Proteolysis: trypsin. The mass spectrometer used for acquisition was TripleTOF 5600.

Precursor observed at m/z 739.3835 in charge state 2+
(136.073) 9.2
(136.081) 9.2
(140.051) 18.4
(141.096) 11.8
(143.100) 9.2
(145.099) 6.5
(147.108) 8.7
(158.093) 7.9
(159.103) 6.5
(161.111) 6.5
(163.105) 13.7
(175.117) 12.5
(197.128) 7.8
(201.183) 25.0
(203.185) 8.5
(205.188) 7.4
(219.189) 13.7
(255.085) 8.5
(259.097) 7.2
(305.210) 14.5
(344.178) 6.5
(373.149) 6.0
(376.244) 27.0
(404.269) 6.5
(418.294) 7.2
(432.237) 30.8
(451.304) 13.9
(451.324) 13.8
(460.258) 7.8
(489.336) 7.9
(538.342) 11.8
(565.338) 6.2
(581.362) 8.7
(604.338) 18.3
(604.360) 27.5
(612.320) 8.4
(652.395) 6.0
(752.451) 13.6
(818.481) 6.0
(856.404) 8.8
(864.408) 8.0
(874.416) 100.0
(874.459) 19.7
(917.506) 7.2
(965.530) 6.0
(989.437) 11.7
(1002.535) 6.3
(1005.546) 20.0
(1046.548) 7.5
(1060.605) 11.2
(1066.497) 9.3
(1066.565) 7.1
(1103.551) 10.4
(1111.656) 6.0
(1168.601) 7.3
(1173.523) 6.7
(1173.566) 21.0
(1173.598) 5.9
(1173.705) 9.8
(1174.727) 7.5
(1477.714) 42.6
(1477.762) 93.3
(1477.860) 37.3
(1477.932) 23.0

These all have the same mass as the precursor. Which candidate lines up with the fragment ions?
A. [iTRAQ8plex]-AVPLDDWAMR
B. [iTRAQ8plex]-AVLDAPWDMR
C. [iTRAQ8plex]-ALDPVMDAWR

Best fit: C
The matched b and y ions number 2 for A, 2 for B and 8 for C.

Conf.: high
Fragment assignments: 874.416 -> y7 | 1477.762 -> parent | 432.237 -> y3 | 604.360 -> b3 | 376.244 -> b1 | 305.210 -> tag ion | 175.117 -> y1 | 989.437 -> y8 | 856.404 -> y7-H2O | 158.093 -> y1-NH3 | 489.336 -> b2 | 1046.548 -> b7 | 344.178 -> y2-NH3 | 373.149 -> int. DAW